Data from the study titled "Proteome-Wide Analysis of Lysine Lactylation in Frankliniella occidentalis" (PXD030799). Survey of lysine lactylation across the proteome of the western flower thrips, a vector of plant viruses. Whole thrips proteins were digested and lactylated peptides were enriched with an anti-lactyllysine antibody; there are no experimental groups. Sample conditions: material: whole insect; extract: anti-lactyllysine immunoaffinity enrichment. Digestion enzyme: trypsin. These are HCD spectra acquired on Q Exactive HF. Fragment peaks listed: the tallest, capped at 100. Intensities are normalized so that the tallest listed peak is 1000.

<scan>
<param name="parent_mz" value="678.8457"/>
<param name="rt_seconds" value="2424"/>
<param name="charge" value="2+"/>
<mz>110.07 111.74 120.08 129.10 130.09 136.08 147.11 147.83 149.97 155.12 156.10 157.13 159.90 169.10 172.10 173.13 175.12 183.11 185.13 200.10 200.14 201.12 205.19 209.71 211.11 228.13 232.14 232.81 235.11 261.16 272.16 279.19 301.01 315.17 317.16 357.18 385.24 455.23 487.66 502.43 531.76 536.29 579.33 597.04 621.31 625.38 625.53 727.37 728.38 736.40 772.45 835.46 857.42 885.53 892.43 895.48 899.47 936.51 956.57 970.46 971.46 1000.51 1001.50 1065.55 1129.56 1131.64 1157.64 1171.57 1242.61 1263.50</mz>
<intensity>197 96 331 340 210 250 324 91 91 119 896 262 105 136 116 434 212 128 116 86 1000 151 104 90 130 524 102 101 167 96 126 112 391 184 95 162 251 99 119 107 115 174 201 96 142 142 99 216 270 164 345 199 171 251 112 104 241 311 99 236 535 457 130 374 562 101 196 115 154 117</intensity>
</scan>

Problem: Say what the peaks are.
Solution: y1 +R 175.12 | y4 +M[Oxidation]LT 536.29 | y5 +K[Lactyl] 736.40 | y6 +Y 899.47 | y7 +T 1000.51 | y8 +E 1129.56 | b2 +NL 228.13 | b3 +E 357.18 | y6-CH4SO 835.46 | y7-CH4SO 936.51 | y8-CH4SO 1065.55 | b2-NH3 211.11 | a2 200.14 | imm. Y 136.08

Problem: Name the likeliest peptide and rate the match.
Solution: NLETYK[Lactyl]M[Oxidation]LTR, very likely, 90%

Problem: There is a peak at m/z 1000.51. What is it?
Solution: m/z 1000.51 represents y7, namely the last 7 residues (TYKMLTR), charge 1+.

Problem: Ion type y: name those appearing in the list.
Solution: y1, y4, y5, y6, y7 and y8.